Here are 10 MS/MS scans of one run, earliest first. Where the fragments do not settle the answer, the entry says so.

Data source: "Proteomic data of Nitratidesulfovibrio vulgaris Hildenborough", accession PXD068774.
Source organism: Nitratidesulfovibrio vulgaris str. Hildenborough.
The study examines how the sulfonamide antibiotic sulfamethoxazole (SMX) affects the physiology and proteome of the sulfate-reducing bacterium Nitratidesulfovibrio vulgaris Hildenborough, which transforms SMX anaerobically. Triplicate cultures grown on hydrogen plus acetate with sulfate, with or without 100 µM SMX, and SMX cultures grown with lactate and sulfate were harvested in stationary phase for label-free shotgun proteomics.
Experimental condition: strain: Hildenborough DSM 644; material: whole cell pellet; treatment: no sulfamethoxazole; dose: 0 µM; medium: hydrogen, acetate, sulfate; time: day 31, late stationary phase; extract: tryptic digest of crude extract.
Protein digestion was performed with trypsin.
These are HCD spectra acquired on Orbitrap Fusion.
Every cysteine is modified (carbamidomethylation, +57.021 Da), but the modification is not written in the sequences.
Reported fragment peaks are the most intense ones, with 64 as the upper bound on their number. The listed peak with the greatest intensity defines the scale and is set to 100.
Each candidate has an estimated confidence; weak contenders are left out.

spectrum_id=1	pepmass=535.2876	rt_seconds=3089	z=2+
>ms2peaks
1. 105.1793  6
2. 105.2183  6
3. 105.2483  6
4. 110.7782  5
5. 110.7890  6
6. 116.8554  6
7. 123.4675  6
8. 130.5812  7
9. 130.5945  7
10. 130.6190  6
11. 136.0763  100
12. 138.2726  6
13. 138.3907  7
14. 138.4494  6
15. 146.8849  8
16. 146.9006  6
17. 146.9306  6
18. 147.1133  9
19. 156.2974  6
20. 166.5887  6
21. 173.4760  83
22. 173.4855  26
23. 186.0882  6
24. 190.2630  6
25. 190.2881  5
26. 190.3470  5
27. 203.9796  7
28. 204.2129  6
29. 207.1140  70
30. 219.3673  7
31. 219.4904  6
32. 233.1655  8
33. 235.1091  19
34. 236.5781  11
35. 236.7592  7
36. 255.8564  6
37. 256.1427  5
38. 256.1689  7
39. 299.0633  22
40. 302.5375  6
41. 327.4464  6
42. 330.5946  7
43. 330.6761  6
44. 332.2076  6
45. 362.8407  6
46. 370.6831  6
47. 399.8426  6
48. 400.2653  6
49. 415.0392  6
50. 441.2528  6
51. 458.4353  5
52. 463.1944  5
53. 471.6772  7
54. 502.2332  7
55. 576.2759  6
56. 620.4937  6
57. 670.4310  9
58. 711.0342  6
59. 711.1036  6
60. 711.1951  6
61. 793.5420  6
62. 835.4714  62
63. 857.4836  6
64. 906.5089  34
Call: YAGQNYIIK
Reliability: 0.90
Error: +0.2 ppm; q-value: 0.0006; Taxon: Nitratidesulfovibrio vulgaris
Peak labels:
ion	m/z
y1	147.11
y7	835.47
y8	906.51
b2	235.11
a2	207.11
int(GQNY)	463.19
immonium Y	136.08

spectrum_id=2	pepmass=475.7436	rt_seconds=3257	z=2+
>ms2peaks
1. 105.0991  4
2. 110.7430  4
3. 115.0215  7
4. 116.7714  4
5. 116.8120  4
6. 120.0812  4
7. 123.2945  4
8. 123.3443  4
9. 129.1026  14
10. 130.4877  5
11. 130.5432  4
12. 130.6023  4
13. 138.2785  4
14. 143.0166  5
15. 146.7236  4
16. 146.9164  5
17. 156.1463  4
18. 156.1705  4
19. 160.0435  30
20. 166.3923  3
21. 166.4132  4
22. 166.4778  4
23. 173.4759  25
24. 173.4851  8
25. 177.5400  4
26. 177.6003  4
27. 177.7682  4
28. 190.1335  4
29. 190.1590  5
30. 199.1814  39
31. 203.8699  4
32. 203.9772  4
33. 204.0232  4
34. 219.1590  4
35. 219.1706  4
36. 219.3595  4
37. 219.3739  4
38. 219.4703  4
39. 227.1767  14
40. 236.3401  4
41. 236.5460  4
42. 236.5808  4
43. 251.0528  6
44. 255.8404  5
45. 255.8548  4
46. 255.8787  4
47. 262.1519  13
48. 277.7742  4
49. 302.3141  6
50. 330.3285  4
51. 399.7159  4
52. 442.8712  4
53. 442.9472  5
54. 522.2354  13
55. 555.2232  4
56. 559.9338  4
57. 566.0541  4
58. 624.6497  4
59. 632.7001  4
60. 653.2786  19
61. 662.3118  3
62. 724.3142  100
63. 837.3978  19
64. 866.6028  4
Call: ILAMMESR
Reliability: 0.99
Error: +0.1 ppm; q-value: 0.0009; Taxon: Nitratidesulfovibrio vulgaris
Peak labels:
ion	m/z
y2	262.15
y4	522.24
y5	653.28
y6	724.31
y7	837.40
b2	227.18
a2	199.18

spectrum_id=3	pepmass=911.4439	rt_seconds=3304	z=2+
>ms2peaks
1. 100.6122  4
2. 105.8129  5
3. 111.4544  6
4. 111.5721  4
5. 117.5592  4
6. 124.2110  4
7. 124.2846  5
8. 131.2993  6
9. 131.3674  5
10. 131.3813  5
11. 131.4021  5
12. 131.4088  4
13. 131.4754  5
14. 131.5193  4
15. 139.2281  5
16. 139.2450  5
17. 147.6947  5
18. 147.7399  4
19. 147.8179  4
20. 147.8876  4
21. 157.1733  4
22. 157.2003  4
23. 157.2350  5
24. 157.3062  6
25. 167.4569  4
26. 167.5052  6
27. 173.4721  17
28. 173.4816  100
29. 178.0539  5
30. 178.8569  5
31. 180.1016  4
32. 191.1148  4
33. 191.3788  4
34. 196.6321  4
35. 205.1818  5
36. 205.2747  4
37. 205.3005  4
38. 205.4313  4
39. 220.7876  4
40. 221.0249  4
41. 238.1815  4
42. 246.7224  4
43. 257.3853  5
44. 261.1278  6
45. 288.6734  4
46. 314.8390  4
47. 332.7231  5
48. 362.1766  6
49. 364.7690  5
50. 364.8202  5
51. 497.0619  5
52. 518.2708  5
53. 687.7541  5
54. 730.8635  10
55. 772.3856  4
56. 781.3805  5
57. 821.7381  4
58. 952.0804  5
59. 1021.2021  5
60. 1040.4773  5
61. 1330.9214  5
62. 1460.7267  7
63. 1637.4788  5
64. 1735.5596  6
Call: LM[+15.9949]TPAQQEELFGNTAR
Reliability: 0.60
Peak labels:
ion	m/z
y5	518.27
y13	1460.73
y13++	730.86
y14++	781.38
b2	261.13
b3	362.18
y14-H2O++	772.39

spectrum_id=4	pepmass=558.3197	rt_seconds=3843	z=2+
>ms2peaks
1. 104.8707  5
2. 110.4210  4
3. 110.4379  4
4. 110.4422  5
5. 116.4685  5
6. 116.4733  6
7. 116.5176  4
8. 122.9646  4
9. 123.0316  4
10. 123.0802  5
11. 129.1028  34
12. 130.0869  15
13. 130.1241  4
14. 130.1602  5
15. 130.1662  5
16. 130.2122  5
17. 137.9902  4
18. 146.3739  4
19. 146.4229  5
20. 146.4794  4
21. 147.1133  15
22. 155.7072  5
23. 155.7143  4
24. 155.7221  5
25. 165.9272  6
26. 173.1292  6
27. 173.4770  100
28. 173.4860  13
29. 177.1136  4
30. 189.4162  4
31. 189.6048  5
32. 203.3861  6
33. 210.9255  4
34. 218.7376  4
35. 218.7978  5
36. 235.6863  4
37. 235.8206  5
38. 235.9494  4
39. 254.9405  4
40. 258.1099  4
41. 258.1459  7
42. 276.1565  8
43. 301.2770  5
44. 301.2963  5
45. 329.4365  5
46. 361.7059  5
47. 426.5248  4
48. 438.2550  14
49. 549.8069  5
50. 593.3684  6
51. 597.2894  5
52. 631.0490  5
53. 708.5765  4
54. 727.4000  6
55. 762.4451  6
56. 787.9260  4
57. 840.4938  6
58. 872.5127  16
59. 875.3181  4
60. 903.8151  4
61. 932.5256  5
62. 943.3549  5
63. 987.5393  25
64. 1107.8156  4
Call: KDIQELLEK
Reliability: 0.99
Error: +1.3 ppm; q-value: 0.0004; Taxon: Nitratidesulfovibrio vulgaris
Peak labels:
ion	m/z
y1	147.11
y2	276.16
y7	872.51
y8	987.54
b6	727.40
b7	840.49
y1-H2O	129.10
y1-NH3	130.09
y2-H2O	258.15
b5-NH3	597.29
prec-NH3++	549.81

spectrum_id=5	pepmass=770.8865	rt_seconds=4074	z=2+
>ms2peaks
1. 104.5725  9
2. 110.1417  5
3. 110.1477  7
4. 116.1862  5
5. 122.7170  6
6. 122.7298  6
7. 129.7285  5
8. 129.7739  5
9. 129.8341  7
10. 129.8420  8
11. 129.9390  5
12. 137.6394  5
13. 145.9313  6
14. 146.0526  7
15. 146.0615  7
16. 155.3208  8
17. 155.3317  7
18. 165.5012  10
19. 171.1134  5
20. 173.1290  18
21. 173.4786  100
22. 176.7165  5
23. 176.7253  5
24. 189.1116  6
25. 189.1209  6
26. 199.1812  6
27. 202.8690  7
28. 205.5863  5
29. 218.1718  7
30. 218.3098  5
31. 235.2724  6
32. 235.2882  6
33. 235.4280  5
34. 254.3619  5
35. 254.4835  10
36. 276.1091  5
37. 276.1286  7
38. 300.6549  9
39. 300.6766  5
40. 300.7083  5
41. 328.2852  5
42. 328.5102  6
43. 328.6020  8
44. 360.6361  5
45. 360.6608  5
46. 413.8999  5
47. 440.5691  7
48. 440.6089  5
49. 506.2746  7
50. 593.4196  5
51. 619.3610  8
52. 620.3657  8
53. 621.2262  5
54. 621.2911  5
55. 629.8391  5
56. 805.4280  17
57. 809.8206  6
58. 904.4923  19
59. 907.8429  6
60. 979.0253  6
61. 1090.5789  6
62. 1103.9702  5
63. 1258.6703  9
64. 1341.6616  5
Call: TVEGSYVADLPSFR
Reliability: 0.90
Error: +1.0 ppm; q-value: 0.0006; Taxon: Nitratidesulfovibrio vulgaris
Peak labels:
ion	m/z
y4	506.27
y5	619.36
y7	805.43
y8	904.49
a2	173.13

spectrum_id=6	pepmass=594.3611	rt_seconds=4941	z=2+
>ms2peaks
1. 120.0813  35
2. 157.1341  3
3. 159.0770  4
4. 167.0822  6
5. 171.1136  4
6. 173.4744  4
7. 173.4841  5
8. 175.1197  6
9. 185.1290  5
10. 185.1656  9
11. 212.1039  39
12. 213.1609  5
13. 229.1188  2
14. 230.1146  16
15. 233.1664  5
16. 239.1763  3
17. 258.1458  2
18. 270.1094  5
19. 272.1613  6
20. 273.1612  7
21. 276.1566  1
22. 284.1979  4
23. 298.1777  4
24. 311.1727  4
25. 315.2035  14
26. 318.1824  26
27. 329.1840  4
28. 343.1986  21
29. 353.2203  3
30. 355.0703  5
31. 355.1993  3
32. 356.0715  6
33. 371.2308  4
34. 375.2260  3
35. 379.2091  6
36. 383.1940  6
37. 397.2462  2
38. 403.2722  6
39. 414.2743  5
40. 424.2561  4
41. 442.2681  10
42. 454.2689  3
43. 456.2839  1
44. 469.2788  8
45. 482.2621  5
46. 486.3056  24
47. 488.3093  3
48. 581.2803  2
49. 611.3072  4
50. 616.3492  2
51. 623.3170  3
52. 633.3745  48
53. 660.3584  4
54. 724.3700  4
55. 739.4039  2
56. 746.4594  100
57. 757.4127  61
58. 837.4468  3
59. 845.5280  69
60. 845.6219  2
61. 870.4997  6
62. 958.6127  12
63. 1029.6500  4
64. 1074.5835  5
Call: ASALVIFPTIR
Reliability: 0.99
Error: +0.2 ppm; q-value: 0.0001; Taxon: Nitratidesulfovibrio vulgaris
Peak labels:
ion	m/z
y1	175.12
y4	486.31
y5	633.37
y6	746.46
y7	845.53
y8	958.61
y9	1029.65
b2	159.08
b3	230.11
b4	343.20
b5	442.27
y4-NH3	469.28
y5-NH3	616.35
b3-H2O	212.10
b5-H2O	424.26
a4	315.20
a5	414.27
int(AL-CO)	157.13
int(AL)	185.13
int(LV-CO)	185.17
int(LV)	213.16
int(SAL)	272.16
int(ALV)	284.20
int(SALV)	371.23
immonium F	120.08
Probable co-eluting peptide: LGFLPGDLVEK (2+, m/z 594.34): b2 171.11, y2 276.16, b3 318.18, y3 375.23, y4 488.31, y6 660.36, y7 757.41, y8 870.50, y10 1074.58

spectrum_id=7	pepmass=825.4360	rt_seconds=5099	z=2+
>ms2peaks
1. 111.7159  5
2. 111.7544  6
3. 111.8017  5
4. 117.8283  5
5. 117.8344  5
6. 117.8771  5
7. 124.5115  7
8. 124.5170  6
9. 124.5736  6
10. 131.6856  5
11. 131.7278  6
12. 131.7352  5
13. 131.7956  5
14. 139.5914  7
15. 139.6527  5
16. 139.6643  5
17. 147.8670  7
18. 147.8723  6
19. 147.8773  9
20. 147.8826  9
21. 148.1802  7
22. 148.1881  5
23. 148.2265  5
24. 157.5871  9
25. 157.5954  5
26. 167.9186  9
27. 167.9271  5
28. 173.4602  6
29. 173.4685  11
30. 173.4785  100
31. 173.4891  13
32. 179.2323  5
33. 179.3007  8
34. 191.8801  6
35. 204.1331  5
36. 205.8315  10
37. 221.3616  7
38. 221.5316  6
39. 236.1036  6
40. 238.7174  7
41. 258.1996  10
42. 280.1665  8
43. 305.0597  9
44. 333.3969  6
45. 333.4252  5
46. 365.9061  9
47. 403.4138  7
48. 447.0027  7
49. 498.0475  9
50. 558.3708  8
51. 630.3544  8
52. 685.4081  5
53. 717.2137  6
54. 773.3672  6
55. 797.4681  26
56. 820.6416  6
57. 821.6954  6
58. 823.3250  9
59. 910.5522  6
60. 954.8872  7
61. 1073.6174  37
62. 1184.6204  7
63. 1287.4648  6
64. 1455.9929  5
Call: YGADAVYLGGPALNLR
Reliability: 0.60
Peak labels:
ion	m/z
y8	797.47
y9	910.55
y10	1073.62

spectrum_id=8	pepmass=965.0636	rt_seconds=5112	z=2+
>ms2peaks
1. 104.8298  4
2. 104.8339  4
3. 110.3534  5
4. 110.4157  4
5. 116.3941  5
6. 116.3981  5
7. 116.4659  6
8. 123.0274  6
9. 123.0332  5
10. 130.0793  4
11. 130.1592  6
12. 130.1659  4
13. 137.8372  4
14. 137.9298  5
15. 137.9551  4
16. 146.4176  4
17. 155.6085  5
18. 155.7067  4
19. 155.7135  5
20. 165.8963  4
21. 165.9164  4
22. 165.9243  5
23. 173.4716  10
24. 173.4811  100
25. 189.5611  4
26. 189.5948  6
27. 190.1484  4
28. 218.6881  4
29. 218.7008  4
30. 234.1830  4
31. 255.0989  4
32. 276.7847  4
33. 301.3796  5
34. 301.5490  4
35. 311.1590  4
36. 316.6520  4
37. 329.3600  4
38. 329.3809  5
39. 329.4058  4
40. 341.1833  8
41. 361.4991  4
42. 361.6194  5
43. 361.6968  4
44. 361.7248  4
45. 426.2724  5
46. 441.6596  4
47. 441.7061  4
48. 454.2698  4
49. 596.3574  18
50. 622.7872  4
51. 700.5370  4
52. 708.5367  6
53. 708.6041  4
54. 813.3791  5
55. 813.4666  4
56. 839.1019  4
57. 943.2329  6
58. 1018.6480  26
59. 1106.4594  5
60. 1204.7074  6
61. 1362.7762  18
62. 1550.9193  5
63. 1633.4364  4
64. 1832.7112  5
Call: APTAIIGTGEPIVLPPAVGR
Reliability: 0.90
Error: +1.6 ppm; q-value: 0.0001; Taxon: Nitratidesulfovibrio vulgaris
Peak labels:
ion	m/z
y6	596.36
y10	1018.65
y12	1204.71
y14	1362.78
b4	341.18
b5	454.27
a5	426.27

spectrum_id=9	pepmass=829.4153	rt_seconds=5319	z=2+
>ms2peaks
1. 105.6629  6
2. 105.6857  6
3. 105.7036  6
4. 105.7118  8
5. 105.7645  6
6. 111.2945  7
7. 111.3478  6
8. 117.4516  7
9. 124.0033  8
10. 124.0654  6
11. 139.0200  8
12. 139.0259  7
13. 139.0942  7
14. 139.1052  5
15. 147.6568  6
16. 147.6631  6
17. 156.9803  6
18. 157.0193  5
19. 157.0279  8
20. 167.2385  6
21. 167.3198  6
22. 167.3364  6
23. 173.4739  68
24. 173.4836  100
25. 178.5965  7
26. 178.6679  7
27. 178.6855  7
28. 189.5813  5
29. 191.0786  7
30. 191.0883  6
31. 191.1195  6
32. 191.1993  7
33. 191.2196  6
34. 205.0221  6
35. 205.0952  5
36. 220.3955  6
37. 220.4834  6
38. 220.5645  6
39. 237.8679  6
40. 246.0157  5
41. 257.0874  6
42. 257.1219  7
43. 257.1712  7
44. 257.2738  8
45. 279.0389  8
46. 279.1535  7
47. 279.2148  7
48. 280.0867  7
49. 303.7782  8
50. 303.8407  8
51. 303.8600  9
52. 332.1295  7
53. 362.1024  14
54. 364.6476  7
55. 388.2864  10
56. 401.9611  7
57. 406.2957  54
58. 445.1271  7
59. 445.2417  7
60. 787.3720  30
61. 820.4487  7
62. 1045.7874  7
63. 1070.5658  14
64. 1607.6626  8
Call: DMDLIALVGPNTGEGR
Reliability: 0.60
Peak labels:
ion	m/z
y8	787.37
y11	1070.57
b3	362.10

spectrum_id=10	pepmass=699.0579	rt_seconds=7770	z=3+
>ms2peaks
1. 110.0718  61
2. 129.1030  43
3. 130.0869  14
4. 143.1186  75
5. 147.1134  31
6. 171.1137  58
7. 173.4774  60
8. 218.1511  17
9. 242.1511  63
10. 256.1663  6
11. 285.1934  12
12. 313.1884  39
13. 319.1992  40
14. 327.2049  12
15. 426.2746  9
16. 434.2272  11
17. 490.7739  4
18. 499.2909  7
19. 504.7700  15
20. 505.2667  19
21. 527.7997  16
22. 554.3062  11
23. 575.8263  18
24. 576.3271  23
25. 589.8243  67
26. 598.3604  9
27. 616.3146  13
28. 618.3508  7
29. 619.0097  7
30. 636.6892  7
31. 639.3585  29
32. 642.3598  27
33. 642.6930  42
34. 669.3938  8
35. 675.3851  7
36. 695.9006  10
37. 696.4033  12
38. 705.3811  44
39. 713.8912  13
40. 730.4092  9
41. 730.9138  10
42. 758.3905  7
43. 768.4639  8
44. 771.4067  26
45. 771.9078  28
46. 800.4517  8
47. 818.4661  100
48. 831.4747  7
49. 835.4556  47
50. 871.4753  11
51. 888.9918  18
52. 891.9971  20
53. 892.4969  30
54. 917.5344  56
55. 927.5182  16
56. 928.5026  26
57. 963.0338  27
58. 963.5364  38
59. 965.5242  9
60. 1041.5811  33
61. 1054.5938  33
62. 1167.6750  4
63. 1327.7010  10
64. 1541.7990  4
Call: AVAALKDVCIHVISLADTAK
Reliability: 0.99
Error: +0.6 ppm; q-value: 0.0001; Taxon: Nitratidesulfovibrio vulgaris
Peak labels:
ion	m/z
y1	147.11
y2	218.15
y3	319.20
y4	434.23
y5	505.27
y6	618.35
y7	705.38
y8	818.47
y9	917.53
y10	1054.59
y10++	527.80
y11	1167.68
y12	1327.70
y13++	713.89
y14	1541.80
y14++	771.41
y15++	835.46
y16++	892.00
y17++	927.52
y18++	963.03
y18+++	642.36
y19+++	675.39
b2	171.11
b3	242.15
b4	313.19
b5	426.27
b7	669.39
b8	768.46
b9	928.50
b10	1041.58
b11++	589.82
b12++	639.36
b13++	695.90
b16++	831.47
b17++	888.99
y1-H2O	129.10
y1-NH3	130.09
y8-H2O	800.45
y11-NH3++	575.83
b14-H2O++	730.41
a2	143.12
a4	285.19
int(AAL)	256.17
immonium H	110.07
y11-NH3++ isotope	576.33
y18+++ isotope	642.69
b13++ isotope	696.40
b14-H2O++ isotope	730.91
y14++ isotope	771.91
y16++ isotope	892.50
y18++ isotope	963.54